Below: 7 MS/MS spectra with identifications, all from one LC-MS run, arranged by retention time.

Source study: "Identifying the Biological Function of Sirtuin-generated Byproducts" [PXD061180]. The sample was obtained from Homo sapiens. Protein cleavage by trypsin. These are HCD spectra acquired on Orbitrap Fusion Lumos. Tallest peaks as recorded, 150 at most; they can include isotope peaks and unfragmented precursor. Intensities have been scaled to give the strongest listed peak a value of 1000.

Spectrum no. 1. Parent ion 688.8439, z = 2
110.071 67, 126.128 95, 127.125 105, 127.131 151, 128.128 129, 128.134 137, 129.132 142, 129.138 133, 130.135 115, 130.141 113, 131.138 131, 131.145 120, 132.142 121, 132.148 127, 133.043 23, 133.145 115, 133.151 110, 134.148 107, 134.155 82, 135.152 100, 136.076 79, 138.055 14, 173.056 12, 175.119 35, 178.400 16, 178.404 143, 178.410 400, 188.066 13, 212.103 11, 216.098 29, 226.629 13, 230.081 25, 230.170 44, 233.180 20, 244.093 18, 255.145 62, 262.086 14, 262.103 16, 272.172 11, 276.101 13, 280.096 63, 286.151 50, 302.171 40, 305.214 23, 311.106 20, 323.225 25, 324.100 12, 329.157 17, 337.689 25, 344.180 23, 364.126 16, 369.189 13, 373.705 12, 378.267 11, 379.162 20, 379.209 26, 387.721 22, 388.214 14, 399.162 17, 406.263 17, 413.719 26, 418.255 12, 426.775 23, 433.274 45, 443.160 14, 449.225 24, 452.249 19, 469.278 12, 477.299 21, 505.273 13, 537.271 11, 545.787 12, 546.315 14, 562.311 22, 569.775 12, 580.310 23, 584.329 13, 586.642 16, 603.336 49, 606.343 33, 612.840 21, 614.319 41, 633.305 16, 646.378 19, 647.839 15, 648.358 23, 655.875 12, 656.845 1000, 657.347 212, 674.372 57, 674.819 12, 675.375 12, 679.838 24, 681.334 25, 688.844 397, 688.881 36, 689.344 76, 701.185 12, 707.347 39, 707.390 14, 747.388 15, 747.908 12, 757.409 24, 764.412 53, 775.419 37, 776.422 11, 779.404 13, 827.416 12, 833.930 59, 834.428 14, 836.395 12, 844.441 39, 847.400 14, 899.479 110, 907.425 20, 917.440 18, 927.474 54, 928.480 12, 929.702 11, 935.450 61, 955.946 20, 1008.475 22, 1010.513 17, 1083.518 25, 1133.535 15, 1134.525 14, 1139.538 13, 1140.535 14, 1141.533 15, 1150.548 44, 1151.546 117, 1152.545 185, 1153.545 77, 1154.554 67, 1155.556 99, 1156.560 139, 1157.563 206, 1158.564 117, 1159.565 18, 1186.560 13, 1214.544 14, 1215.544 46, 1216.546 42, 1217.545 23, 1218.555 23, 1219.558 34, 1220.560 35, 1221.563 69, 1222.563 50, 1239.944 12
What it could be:
1. [TMTpro]-TAETGYM[Oxidation]QR (prob. 90%)
PTMs: a TMTpro tag on the N-terminus and oxidation on M7
Calculated mass: 1375.6727 Da
Error: +0.4 ppm
Share of listed intensity explained: 53%
Backbone bonds with an ion: 7 of 8
From protein: DNA-directed RNA polymerase III subunit RPC1 (POLR3A, O14802)
Residues: 865-873
Species: Homo sapiens
Fragment ions: tag reporter = 126.13 | tag reporter = 127.13 | tag reporter = 127.13 | tag reporter = 128.13 | tag reporter = 128.13 | tag reporter = 129.13 | tag reporter = 129.14 | tag reporter = 130.14 | tag reporter = 130.14 | tag reporter = 131.14 | tag reporter = 131.15 | tag reporter = 132.14 | tag reporter = 132.15 | tag reporter = 133.15 | tag reporter = 133.15 | tag reporter = 134.15 | tag reporter = 134.16 | tag reporter = 135.15 | imm Y = 136.08 | y1 = 175.12 | y2-17 = 286.15 | intact tag = 305.21 | a1 = 378.27 | b1 = 406.26 | b2 = 477.30 | b3 = 606.34 | precursor-64^2+ = 656.85 | precursor-64^2+ isotope = 657.35 | precursor-18^2+ = 679.84 | precursor^2+ = 688.84 | precursor^2+ isotope = 689.34 | y6-64 = 707.35 | b4 = 707.39 | b5 = 764.41 | y7-64 = 836.40 | a6 = 899.48 | y8-64 = 907.43 | b6 = 927.47 | b6 isotope = 928.48 | b7-64 = 1010.51

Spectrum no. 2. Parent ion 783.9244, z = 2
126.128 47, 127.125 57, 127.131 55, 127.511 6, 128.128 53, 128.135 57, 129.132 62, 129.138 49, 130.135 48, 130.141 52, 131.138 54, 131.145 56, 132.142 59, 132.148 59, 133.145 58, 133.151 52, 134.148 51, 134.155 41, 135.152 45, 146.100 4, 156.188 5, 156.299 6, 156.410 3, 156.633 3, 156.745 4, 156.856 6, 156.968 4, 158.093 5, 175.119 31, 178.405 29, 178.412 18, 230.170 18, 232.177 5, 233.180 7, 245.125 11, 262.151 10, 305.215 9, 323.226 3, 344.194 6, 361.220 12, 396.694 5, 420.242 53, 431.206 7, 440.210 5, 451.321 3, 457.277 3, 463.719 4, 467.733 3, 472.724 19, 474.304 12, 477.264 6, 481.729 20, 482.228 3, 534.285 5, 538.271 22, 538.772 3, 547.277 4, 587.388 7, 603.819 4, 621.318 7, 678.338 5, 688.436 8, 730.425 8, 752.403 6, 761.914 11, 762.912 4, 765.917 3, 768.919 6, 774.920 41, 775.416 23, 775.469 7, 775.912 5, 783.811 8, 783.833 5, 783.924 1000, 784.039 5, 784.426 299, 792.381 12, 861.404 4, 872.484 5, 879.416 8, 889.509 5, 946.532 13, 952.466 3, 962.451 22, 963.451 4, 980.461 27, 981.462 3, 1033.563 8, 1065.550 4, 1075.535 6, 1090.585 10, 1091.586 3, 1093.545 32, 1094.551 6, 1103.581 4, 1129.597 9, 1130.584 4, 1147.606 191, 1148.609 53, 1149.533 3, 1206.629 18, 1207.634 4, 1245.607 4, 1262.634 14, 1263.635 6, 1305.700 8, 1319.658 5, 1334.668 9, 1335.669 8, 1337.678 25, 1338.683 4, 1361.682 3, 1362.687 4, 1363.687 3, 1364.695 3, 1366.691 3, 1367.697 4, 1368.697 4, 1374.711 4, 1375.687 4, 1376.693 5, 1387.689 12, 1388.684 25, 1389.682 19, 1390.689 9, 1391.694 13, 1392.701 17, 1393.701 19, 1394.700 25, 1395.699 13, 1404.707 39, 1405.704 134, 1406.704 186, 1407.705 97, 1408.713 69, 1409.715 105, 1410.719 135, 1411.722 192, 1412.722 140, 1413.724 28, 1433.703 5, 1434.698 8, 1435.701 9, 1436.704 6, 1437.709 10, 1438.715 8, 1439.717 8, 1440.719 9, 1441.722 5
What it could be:
1. [TMTpro]-DGGSGNSTIIVSR (prob. 99%)
PTMs: a TMTpro tag on the N-terminus
Calculated mass: 1565.8334 Da
Error: +0.5 ppm
Share of listed intensity explained: 63%
Backbone bonds with an ion: 12 of 12
From protein: E3 ubiquitin-protein ligase HUWE1 (HUWE1, Q7Z6Z7)
Residues: 2359-2371
Species: Homo sapiens
Fragment ions: tag reporter = 126.13 | tag reporter = 127.13 | tag reporter = 127.13 | tag reporter = 128.13 | tag reporter = 128.14 | tag reporter = 129.13 | tag reporter = 129.14 | tag reporter = 130.14 | tag reporter = 130.14 | tag reporter = 131.14 | tag reporter = 131.15 | tag reporter = 132.14 | tag reporter = 132.15 | tag reporter = 133.15 | tag reporter = 133.15 | tag reporter = 134.15 | tag reporter = 134.16 | tag reporter = 135.15 | y1-17 = 158.09 | y1 = 175.12 | y2-17 = 245.13 | y2 = 262.15 | intact tag = 305.22 | y3-17 = 344.19 | y3 = 361.22 | b1 = 420.24 | y4-17 = 457.28 | y4 = 474.30 | b2 = 477.26 | b3 = 534.29 | y5 = 587.39 | b4 = 621.32 | b5 = 678.34 | y6 = 688.44 | precursor-18^2+ = 774.92 | precursor-18^2+ isotope = 775.42 | y7 = 775.47 | precursor-18^2+ 2nd isotope = 775.91 | precursor^2+ = 783.92 | precursor^2+ isotope = 784.43 | b6 = 792.38 | b7-18 = 861.40 | y8-17 = 872.48 | b7 = 879.42 | y8 = 889.51 | y9 = 946.53 | a8 = 952.47 | b8-18 = 962.45 | b8-18 isotope = 963.45 | b8 = 980.46 | b8 isotope = 981.46 | y10 = 1033.56 | a9 = 1065.55 | b9-18 = 1075.54 | y11 = 1090.59 | y11 isotope = 1091.59 | b9 = 1093.55 | b9 isotope = 1094.55 | y12-18 = 1129.60 | y12-17 = 1130.58 | y12 = 1147.61 | y12 isotope = 1148.61 | b10 = 1206.63 | b10 isotope = 1207.63 | b11 = 1305.70 | b12-18 = 1374.71

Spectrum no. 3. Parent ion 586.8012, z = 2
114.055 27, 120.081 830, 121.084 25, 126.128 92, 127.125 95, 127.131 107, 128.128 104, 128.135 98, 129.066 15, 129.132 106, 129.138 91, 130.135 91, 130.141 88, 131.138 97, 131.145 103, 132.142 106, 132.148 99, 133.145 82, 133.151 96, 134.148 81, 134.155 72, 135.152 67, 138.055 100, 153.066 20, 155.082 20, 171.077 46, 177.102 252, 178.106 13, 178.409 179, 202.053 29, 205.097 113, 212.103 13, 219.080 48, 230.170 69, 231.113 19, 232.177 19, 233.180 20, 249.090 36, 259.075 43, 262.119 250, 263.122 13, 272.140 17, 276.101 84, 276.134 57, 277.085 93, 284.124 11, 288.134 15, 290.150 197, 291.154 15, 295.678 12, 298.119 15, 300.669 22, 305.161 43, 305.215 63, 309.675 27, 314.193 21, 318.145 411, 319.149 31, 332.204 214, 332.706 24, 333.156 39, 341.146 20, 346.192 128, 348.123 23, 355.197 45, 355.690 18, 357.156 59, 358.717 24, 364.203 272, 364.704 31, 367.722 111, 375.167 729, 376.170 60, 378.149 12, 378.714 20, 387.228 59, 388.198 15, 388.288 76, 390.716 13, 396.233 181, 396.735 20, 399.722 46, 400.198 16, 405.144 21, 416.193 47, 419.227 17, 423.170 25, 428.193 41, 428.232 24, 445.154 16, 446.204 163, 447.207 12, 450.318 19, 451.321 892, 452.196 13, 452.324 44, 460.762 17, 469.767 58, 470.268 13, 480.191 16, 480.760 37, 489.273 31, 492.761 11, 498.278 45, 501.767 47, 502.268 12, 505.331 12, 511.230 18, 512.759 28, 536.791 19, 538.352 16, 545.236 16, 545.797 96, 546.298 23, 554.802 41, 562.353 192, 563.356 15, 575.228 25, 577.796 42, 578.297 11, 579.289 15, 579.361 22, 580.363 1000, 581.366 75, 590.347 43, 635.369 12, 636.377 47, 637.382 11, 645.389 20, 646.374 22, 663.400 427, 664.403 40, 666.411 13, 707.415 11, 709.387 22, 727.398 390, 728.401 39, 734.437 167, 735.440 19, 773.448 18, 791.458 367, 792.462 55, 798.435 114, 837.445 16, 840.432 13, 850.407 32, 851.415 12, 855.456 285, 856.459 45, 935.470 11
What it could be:
1. [Acetyl]-AGFGAM[Oxidation]EK[TMTpro] (prob. 99%)
PTMs: acetylation on the N-terminus, oxidation on M6 and a TMTpro tag on K8
Calculated mass: 1171.5868 Da
Error: +0.9 ppm
Share of listed intensity explained: 81%
Backbone bonds with an ion: 7 of 7
From protein: Histone acetyltransferase type B catalytic subunit (HAT1, O14929)
Residues: 2-9
Species: Homo sapiens
Fragment ions: b1 = 114.06 | imm F = 120.08 | imm F isotope = 121.08 | tag reporter = 126.13 | tag reporter = 127.13 | tag reporter = 127.13 | tag reporter = 128.13 | tag reporter = 128.14 | int. GA = 129.07 | tag reporter = 129.13 | tag reporter = 129.14 | tag reporter = 130.14 | tag reporter = 130.14 | tag reporter = 131.14 | tag reporter = 131.15 | tag reporter = 132.14 | tag reporter = 132.15 | tag reporter = 133.15 | tag reporter = 133.15 | tag reporter = 134.15 | tag reporter = 134.16 | tag reporter = 135.15 | b2-18 = 153.07 | b2 = 171.08 | int. GF-28 = 177.10 | int. GF-28 isotope = 178.11 | int. GF = 205.10 | int. AM[Oxidation] = 219.08 | int. M[Oxidation]E-28 = 249.09 | int. M[Oxidation]E-18 = 259.08 | int. GFG = 262.12 | int. GFG isotope = 263.12 | int. GAM[Oxidation] = 276.10 | int. FGA = 276.13 | int. M[Oxidation]E = 277.09 | a3 = 290.15 | a3 isotope = 291.15 | intact tag = 305.22 | b3 = 318.15 | b3 isotope = 319.15 | int. GFGA = 333.16 | int. AM[Oxidation]E = 348.12 | b4-18 = 357.16 | y4-64^2+ = 367.72 | b4 = 375.17 | b4 isotope = 376.17 | y4-18^2+ = 390.72 | y5-64^2+ = 396.23 | y5-64^2+ isotope = 396.74 | y4^2+ = 399.72 | int. GAM[Oxidation]E = 405.14 | y5-18^2+ = 419.23 | int. FGAM[Oxidation] = 423.17 | b5-18 = 428.19 | y5^2+ = 428.23 | b5 = 446.20 | b5 isotope = 447.21 | y1 = 451.32 | y1 isotope = 452.32 | y6-64^2+ = 469.77 | y6-64^2+ isotope = 470.27 | y6-18^2+ = 492.76 | y6^2+ = 501.77 | y6^2+ isotope = 502.27 | precursor-64^2+ = 554.80 | y2-18 = 562.35 | y2-18 isotope = 563.36 | b6-18 = 575.23 | precursor-18^2+ = 577.80 | precursor-18^2+ isotope = 578.30 | y2 = 580.36 | y2 isotope = 581.37 | y3-64 = 663.40 | y3-64 isotope = 664.40 | y3-18 = 709.39 | y3 = 727.40 | y3 isotope = 728.40 | y4-64 = 734.44 | y4-64 isotope = 735.44 | y5-64 = 791.46 | y5-64 isotope = 792.46 | y4 = 798.44 | y5-18 = 837.45 | y5 = 855.46 | y5 isotope = 856.46

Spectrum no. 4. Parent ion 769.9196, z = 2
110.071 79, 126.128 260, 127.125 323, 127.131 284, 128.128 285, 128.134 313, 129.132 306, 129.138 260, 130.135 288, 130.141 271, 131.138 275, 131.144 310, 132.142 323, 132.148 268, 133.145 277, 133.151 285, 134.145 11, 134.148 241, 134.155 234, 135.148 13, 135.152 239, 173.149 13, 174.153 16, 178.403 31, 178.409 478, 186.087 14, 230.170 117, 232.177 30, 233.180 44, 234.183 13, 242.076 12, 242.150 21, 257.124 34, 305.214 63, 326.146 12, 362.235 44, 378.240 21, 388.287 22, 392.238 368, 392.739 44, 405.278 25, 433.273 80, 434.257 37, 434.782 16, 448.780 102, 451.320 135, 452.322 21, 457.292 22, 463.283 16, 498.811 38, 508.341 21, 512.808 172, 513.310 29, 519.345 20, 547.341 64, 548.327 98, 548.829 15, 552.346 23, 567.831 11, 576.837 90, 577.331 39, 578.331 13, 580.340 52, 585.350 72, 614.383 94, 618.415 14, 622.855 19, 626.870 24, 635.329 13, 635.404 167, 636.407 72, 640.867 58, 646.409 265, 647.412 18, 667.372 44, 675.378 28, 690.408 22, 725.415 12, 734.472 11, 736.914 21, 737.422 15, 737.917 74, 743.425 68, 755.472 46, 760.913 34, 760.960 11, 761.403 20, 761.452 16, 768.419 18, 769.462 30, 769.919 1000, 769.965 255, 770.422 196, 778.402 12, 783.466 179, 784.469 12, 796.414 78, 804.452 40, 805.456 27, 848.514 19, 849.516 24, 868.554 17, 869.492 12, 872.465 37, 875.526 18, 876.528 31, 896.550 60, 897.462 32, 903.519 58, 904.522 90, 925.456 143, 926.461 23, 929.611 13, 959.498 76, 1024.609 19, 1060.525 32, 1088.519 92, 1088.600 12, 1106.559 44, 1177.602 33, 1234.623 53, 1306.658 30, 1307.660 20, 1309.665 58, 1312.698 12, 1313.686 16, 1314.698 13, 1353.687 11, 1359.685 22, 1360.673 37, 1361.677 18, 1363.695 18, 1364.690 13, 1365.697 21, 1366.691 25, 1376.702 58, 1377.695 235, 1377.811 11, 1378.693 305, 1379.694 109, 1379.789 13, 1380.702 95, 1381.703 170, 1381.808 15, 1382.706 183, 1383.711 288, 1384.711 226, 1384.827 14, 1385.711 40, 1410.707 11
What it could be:
1. [TMTpro]-GAFSEEYK[TMTpro] (prob. 99%)
PTMs: a TMTpro tag on the N-terminus and a TMTpro tag on K8
Calculated mass: 1537.8274 Da
Error: -1.8 ppm
Share of listed intensity explained: 55%
Backbone bonds with an ion: 7 of 7
From protein: 2',3'-cyclic-nucleotide 3'-phosphodiesterase (CNP, P09543)
Residues: 94-101
Species: Homo sapiens
Fragment ions: tag reporter = 126.13 | tag reporter = 127.13 | tag reporter = 127.13 | tag reporter = 128.13 | tag reporter = 128.13 | tag reporter = 129.13 | tag reporter = 129.14 | tag reporter = 130.14 | tag reporter = 130.14 | tag reporter = 131.14 | tag reporter = 131.14 | tag reporter = 132.14 | tag reporter = 132.15 | tag reporter = 133.15 | tag reporter = 133.15 | tag reporter = 134.15 | tag reporter = 134.15 | tag reporter = 134.16 | tag reporter = 135.15 | tag reporter = 135.15 | intact tag = 305.21 | b1 = 362.24 | a2 = 405.28 | b2 = 433.27 | y1 = 451.32 | y1 isotope = 452.32 | a3 = 552.35 | b3 = 580.34 | y2 = 614.38 | b4 = 667.37 | y3-18 = 725.42 | y3 = 743.43 | precursor-18^2+ = 760.91 | precursor-17^2+ = 761.40 | a5 = 768.42 | precursor^2+ = 769.92 | precursor^2+ isotope = 770.42 | b5-18 = 778.40 | b5 = 796.41 | y4 = 872.47 | a6 = 897.46 | b6 = 925.46 | b6 isotope = 926.46 | y5 = 959.50 | a7 = 1060.53 | b7 = 1088.52 | y6 = 1106.56 | y7 = 1177.60

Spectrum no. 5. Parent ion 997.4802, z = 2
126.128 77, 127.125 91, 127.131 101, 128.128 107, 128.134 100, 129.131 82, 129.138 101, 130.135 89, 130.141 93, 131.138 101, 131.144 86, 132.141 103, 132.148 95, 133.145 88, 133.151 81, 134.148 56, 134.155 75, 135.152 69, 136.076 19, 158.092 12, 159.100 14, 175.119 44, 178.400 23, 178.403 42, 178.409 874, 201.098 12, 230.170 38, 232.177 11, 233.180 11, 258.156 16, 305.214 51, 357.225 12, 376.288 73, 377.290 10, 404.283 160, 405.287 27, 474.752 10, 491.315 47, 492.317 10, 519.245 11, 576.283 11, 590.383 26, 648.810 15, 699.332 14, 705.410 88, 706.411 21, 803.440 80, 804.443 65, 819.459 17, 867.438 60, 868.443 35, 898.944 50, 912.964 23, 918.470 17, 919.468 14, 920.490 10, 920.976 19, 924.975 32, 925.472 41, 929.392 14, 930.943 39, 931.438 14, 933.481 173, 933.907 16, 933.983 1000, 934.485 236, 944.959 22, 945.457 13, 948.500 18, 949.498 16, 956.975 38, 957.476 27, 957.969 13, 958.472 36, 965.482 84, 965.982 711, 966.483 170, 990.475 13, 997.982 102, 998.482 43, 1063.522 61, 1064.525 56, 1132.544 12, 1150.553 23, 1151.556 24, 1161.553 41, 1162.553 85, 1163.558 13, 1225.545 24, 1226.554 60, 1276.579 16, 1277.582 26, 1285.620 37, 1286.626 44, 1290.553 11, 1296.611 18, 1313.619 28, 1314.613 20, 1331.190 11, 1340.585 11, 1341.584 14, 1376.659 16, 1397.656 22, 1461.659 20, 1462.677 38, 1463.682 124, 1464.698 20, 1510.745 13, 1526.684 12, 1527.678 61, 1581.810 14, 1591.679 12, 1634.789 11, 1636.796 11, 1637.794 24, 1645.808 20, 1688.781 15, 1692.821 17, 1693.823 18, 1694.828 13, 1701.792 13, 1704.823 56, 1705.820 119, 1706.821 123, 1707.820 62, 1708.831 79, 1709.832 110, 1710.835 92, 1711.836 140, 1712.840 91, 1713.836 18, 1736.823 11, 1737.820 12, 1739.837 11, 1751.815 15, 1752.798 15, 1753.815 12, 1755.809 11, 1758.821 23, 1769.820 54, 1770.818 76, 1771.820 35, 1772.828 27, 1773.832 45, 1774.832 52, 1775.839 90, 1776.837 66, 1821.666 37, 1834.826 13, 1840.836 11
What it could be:
1. [TMTpro]-VSVDNEDSYM[Oxidation]LVM[Oxidation]R (prob. 90%)
PTMs: a TMTpro tag on the N-terminus, oxidation on M10 and oxidation on M13
Calculated mass: 1992.9457 Da
Error: +0.1 ppm
Share of listed intensity explained: 31%
Backbone bonds with an ion: 10 of 13
From protein: Phosphatidylinositol 5-phosphate 4-kinase type-2 gamma (PIP4K2C, Q8TBX8)
Residues: 191-204
Species: Homo sapiens
Fragment ions: tag reporter = 126.13 | tag reporter = 127.13 | tag reporter = 127.13 | tag reporter = 128.13 | tag reporter = 128.13 | tag reporter = 129.13 | tag reporter = 129.14 | tag reporter = 130.14 | tag reporter = 130.14 | tag reporter = 131.14 | tag reporter = 131.14 | tag reporter = 132.14 | tag reporter = 132.15 | tag reporter = 133.15 | tag reporter = 133.15 | tag reporter = 134.15 | tag reporter = 134.16 | tag reporter = 135.15 | imm Y = 136.08 | y1-17 = 158.09 | y1 = 175.12 | y2-64 = 258.16 | intact tag = 305.21 | y3-64 = 357.23 | a1 = 376.29 | a1 isotope = 377.29 | b1 = 404.28 | b1 isotope = 405.29 | b2 = 491.32 | b2 isotope = 492.32 | b3 = 590.38 | b4 = 705.41 | b4 isotope = 706.41 | b5 = 819.46 | y7-64 = 867.44 | y7-64 isotope = 868.44 | b6 = 948.50 | b6 isotope = 949.50 | precursor-64^2+ = 965.48 | b7 = 1063.52 | b7 isotope = 1064.53 | b8-18 = 1132.54 | b8 = 1150.55 | b8 isotope = 1151.56 | y10-64 = 1225.55 | a9 = 1285.62 | a9 isotope = 1286.63 | b9 = 1313.62 | b9 isotope = 1314.61 | y11-64 = 1340.59 | y11-64 isotope = 1341.58 | y13-64 = 1526.68

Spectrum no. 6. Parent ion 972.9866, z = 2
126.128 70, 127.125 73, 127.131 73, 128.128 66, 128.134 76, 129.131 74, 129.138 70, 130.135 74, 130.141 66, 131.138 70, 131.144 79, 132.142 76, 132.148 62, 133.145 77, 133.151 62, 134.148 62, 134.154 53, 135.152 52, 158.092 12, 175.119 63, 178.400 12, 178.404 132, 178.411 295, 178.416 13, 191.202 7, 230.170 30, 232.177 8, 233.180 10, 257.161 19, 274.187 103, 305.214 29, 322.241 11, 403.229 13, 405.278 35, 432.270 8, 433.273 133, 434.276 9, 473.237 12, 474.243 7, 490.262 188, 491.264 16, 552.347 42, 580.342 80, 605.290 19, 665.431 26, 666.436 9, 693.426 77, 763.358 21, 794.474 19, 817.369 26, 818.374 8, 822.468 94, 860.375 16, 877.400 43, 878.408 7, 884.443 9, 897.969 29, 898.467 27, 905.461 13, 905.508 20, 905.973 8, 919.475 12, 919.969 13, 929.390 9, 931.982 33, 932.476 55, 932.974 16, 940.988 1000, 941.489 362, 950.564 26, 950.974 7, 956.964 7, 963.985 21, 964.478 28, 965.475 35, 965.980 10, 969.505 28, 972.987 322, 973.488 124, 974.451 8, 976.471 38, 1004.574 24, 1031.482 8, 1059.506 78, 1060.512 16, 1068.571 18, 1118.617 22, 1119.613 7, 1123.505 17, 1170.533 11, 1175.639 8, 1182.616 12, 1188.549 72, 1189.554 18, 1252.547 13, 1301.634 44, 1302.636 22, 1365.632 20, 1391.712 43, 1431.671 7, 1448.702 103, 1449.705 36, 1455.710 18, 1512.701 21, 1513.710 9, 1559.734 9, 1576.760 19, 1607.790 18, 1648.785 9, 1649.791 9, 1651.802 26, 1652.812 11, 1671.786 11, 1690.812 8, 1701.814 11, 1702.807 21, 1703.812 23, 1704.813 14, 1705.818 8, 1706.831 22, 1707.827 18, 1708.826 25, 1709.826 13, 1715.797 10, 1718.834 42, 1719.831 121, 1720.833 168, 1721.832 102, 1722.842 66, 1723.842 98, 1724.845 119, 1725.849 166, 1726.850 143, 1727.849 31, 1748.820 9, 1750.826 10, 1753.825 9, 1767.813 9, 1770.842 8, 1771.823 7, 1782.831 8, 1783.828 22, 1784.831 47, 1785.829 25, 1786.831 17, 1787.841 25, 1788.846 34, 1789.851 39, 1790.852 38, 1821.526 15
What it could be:
1. [TMTpro]-QFIEM[Oxidation]VNGTDSEVR (prob. 99%)
PTMs: a TMTpro tag on the N-terminus and oxidation on M5
Calculated mass: 1943.9583 Da
Error: +0.2 ppm
Share of listed intensity explained: 66%
Backbone bonds with an ion: 12 of 13
From protein: Ran-binding protein 9 (RANBP9, Q96S59)
Residues: 448-461
Species: Homo sapiens
Fragment ions: tag reporter = 126.13 | tag reporter = 127.13 | tag reporter = 127.13 | tag reporter = 128.13 | tag reporter = 128.13 | tag reporter = 129.13 | tag reporter = 129.14 | tag reporter = 130.14 | tag reporter = 130.14 | tag reporter = 131.14 | tag reporter = 131.14 | tag reporter = 132.14 | tag reporter = 132.15 | tag reporter = 133.15 | tag reporter = 133.15 | tag reporter = 134.15 | tag reporter = 134.15 | tag reporter = 135.15 | y1-17 = 158.09 | y1 = 175.12 | y2-17 = 257.16 | y2 = 274.19 | intact tag = 305.21 | y3 = 403.23 | a1 = 405.28 | b1 = 433.27 | b1 isotope = 434.28 | y4-17 = 473.24 | y4-17 isotope = 474.24 | y4 = 490.26 | y4 isotope = 491.26 | a2 = 552.35 | b2 = 580.34 | y5 = 605.29 | a3 = 665.43 | a3 isotope = 666.44 | b3 = 693.43 | y7 = 763.36 | a4 = 794.47 | b4 = 822.47 | y8-17 = 860.38 | y8 = 877.40 | y8 isotope = 878.41 | b5-64 = 905.51 | precursor-64^2+ = 940.99 | precursor-64^2+ isotope = 941.49 | precursor-18^2+ = 963.99 | precursor-17^2+ = 964.48 | b5 = 969.51 | precursor^2+ = 972.99 | precursor^2+ isotope = 973.49 | y9 = 976.47 | b6-64 = 1004.57 | y10-64 = 1059.51 | y10-64 isotope = 1060.51 | b6 = 1068.57 | b7-64 = 1118.62 | b7-64 isotope = 1119.61 | y10 = 1123.51 | b8-64 = 1175.64 | b7 = 1182.62 | y11-64 = 1188.55 | y11-64 isotope = 1189.55 | y11 = 1252.55 | y12-64 = 1301.63 | y12-64 isotope = 1302.64 | y12 = 1365.63 | b10-64 = 1391.71 | y13-64 = 1448.70 | y13-64 isotope = 1449.71 | b10 = 1455.71 | y13 = 1512.70 | y13 isotope = 1513.71 | b12-64 = 1607.79 | b12 = 1671.79 | b13-17 = 1753.83 | b13 = 1770.84

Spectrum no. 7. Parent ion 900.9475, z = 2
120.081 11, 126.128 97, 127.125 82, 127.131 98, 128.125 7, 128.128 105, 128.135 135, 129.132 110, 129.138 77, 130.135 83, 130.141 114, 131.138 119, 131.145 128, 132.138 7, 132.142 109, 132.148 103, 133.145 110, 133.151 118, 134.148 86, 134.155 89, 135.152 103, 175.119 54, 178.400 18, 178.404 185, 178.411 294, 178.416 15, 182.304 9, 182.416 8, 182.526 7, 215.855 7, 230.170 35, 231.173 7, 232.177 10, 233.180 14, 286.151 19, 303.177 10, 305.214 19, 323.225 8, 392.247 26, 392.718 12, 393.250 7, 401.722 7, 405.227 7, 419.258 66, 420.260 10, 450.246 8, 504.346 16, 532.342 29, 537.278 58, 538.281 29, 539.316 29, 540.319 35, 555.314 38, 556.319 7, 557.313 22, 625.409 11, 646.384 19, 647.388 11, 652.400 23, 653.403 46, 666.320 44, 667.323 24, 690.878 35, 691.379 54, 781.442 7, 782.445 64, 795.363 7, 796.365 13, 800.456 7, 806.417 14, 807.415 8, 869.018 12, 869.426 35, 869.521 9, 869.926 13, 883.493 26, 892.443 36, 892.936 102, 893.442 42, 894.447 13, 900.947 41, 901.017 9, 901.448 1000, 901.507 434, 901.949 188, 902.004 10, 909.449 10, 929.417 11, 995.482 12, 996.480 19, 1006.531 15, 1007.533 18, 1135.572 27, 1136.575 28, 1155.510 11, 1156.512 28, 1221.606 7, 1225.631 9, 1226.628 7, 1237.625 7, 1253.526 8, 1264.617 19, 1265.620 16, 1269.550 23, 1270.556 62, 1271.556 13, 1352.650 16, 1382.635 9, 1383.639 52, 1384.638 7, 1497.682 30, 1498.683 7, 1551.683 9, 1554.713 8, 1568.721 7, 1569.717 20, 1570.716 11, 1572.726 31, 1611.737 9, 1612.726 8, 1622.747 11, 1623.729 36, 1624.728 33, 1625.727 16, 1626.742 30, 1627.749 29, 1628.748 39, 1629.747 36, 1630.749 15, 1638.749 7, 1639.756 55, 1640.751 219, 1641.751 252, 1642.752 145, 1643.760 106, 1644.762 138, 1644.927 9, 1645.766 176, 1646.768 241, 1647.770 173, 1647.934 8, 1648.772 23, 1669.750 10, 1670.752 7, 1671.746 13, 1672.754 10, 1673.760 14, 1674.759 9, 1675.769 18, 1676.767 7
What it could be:
1. [TMTpro]-NINC[Carbamidomethyl]SIEESFQR (prob. 90%)
PTMs: a TMTpro tag on the N-terminus and carbamidomethylation on C4
Calculated mass: 1799.8797 Da
Error: +0.4 ppm
Share of listed intensity explained: 33%
Backbone bonds with an ion: 10 of 11
From protein: Hydroxymethylglutaryl-CoA lyase, mitochondrial (HMGCL, P35914)
Residues: 138-149
Species: Homo sapiens
Fragment ions: imm F = 120.08 | tag reporter = 126.13 | tag reporter = 127.13 | tag reporter = 127.13 | tag reporter = 128.13 | tag reporter = 128.13 | tag reporter = 128.14 | tag reporter = 129.13 | tag reporter = 129.14 | tag reporter = 130.14 | tag reporter = 130.14 | tag reporter = 131.14 | tag reporter = 131.15 | tag reporter = 132.14 | tag reporter = 132.14 | tag reporter = 132.15 | tag reporter = 133.15 | tag reporter = 133.15 | tag reporter = 134.15 | tag reporter = 134.16 | tag reporter = 135.15 | y1 = 175.12 | y2-17 = 286.15 | y2 = 303.18 | intact tag = 305.21 | b1 = 419.26 | b1 isotope = 420.26 | y3 = 450.25 | a2 = 504.35 | b2 = 532.34 | y4 = 537.28 | y4 isotope = 538.28 | b3 = 646.38 | b3 isotope = 647.39 | y5 = 666.32 | y5 isotope = 667.32 | y6 = 795.36 | b4 = 806.42 | b4 isotope = 807.42 | precursor^2+ = 900.95 | y8 = 995.48 | b6 = 1006.53 | b6 isotope = 1007.53 | b7 = 1135.57 | b7 isotope = 1136.58 | y9 = 1155.51 | b8 = 1264.62 | b8 isotope = 1265.62 | y10 = 1269.55 | y11 = 1382.64